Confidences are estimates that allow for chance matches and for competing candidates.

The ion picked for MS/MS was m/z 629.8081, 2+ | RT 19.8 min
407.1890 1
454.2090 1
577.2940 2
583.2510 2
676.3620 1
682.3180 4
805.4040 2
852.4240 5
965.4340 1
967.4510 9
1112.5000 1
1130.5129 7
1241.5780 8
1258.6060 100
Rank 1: KYDGIVEC(+57.02)FK
Conf.: 0.99
Mods: carbamidomethylation on C8 | Formula: C57H87N13O17S | Calculated monoisotopic mass: 1257.6064 Da | Mass error: -3.7 ppm | Matched intensity: 95% | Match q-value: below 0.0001
Fragment annotation:
407.1890 1 b3+
454.2090 1 y3+
577.2940 2 b5+
583.2510 2 y4+
676.3620 1 b6+
682.3180 4 y5+
805.4040 2 b7+
852.4240 5 y7+
965.4340 1 b8+
967.4510 9 y8+
1112.5000 1 b9+
1130.5129 7 y9+
1241.5780 8 ?
1258.6060 100 prec+

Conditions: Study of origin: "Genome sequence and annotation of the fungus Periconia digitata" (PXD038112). Taxonomy: Periconia digitata. Conditions of this sample: strain: Y3 (CNCM I-4278); material: mycelium. Cleavage enzyme: trypsin. Instrument = timsTOF Pro.